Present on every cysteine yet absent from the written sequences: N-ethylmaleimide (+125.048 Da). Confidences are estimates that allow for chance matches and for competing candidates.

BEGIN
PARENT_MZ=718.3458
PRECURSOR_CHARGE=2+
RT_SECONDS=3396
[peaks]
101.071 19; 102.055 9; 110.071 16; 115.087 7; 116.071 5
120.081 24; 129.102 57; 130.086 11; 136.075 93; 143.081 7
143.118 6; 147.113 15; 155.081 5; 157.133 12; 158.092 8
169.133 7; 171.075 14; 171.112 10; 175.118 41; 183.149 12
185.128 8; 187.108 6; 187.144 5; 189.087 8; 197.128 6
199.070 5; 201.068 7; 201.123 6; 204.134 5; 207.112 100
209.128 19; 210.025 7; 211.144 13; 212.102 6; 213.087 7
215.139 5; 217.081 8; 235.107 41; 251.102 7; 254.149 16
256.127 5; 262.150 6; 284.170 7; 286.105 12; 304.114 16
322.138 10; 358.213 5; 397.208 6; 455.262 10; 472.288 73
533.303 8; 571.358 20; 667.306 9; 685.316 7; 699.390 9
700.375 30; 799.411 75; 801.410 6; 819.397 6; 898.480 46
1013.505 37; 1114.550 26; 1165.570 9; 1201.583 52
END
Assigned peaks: 175.118 -> y1, 262.150 -> y2, 472.288 -> y4, 571.358 -> y5, 799.411 -> y6, 898.480 -> y7, 1013.505 -> y8, 1114.550 -> y9, 1201.583 -> y10, 235.107 -> b2, 322.138 -> b3, 158.092 -> y1-NH3, 455.262 -> y4-NH3, 207.112 -> a2, 169.133 -> int. VP-CO, 171.075 -> int. ST-H2O, 183.149 -> int. PI-CO, 189.087 -> int. ST, 197.128 -> int. VP, 199.070 -> int. TD-H2O, 201.123 -> int. IS, 211.144 -> int. PI, 217.081 -> int. TD, 251.102 -> int. YS, 286.105 -> int. STD-H2O, 304.114 -> int. STD, 136.075 -> imm. Y
Potential peptides:
1) AYSTDVCVPISR - 0.99
Mods: only the fixed ones
Monoisotopic mass: 1434.6813 Da
Cleavages seen: 9 of 11
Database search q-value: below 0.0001
Source protein: D-lactate dehydrogenase (cytochrome) (Ldhd, A0ABK0LS46)
Position in protein: 379-390
Species: Rattus norvegicus
Precursor neutral mass: 1434.677 Da
Residues whose order the peaks leave open: A1-Y2, P9-I10

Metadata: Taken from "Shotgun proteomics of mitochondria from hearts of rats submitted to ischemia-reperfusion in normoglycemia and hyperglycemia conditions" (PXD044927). Species of origin: Rattus norvegicus. The sample: material: cardiac mitochondria; treatment: ex vivo ischemia-reperfusion; medium: hyperglycemic Krebs-Henseleit buffer. The protease here was trypsin. Mass spectrometer used: Q Exactive HF.